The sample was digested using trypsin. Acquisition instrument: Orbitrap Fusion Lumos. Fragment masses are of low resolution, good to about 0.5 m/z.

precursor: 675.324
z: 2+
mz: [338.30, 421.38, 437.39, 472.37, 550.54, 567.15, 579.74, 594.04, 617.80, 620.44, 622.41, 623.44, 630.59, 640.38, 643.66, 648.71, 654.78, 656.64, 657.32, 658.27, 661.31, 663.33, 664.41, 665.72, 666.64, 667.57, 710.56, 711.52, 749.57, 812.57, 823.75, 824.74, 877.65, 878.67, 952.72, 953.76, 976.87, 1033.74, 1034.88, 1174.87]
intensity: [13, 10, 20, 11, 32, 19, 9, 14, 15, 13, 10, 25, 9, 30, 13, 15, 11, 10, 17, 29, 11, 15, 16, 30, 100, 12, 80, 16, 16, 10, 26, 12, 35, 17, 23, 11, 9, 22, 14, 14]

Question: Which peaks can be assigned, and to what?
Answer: 338.30 y2 +YR, 437.39 y3 +V, 623.44 y5 +SV, 710.56 y6 +S, 952.72 y8 +EL, 550.54 y9++ +M(ox), 594.04 y10++ +S, 640.38 b5, 622.41 b5-H2O, 666.64 p-H2O++, 711.52 y6 isotope, 953.76 y8 isotope

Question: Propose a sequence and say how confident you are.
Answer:
1. YSM(ox)ELSSVVYR - 99%

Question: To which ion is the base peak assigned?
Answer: The peak at m/z 666.64 is the ion p-H2O++, which here means the whole peptide after loss of water.

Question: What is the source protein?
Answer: Lipoxygenase (SELMODRAFT_170977, D8RF95), residues 564 to 574; the same sequence is also encoded elsewhere (other genes: 1).

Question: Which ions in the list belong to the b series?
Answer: b5.

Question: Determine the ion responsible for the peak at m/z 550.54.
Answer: m/z 550.54: y9++, the last 9 residues (MELSSVVYR), charge 2+.